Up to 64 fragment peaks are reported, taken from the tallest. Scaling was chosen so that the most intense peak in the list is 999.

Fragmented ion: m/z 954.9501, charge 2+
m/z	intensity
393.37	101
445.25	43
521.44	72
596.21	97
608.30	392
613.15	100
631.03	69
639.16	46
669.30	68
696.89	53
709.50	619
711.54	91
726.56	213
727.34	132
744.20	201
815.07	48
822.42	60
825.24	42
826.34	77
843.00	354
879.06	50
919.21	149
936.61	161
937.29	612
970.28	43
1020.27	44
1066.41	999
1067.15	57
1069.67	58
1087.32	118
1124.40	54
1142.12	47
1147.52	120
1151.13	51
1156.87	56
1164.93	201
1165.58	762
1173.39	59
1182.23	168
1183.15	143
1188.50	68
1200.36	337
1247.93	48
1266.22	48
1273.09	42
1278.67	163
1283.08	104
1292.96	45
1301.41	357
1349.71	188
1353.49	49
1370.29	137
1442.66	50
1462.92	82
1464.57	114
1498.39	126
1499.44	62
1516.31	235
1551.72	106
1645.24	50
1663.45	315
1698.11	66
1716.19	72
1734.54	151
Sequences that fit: {"DQNSDALVEDLTSQFAR": "almost certain, 99%"}
Monoisotopic mass: 1907.8861 Da
Mass error: -0.2 ppm
Matched intensity: 75%
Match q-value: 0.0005
Observed mass: 1907.886 Da
Order not shown by the fragments: D1-N3, S13-Q14
Fragment ions:
393.37	101	y3
445.25	43	b4
521.44	72	none
596.21	97	none
608.30	392	y5
613.15	100	b6-H2O
631.03	69	b6
639.16	46	none
669.30	68	none
696.89	53	none
709.50	619	y6
711.54	91	none
726.56	213	none
727.34	132	none
744.20	201	b7
815.07	48	none
822.42	60	y7
825.24	42	b8-H2O
826.34	77	b8-NH3
843.00	354	b8
879.06	50	none
919.21	149	y8-H2O
936.61	161	none
937.29	612	y8
970.28	43	none
1020.27	44	none
1066.41	999	y9
1067.15	57	none
1069.67	58	none
1087.32	118	b10
1124.40	54	none
1142.12	47	none
1147.52	120	y10-H2O
1151.13	51	none
1156.87	56	none
1164.93	201	none
1165.58	762	y10
1173.39	59	none
1182.23	168	b11-H2O
1183.15	143	b11-H2O M+1
1188.50	68	none
1200.36	337	b11
1247.93	48	none
1266.22	48	none
1273.09	42	none
1278.67	163	y11
1283.08	104	none
1292.96	45	none
1301.41	357	b12
1349.71	188	y12
1353.49	49	none
1370.29	137	b13-H2O
1442.66	50	none
1462.92	82	none
1464.57	114	y13
1498.39	126	b14-H2O
1499.44	62	none
1516.31	235	b14
1551.72	106	y14
1645.24	50	none
1663.45	315	b15
1698.11	66	none
1716.19	72	none
1734.54	151	b16

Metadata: The sample material stems from Oryza sativa. Conditions of this sample: material: undifferentiated cultured cells; extract: tryptic digest; fraction: SCX fraction 1. Proteins were proteolysed with trypsin. Note that the instrument was LTQ Orbitrap. Fragment m/z values are accurate only to about 0.5.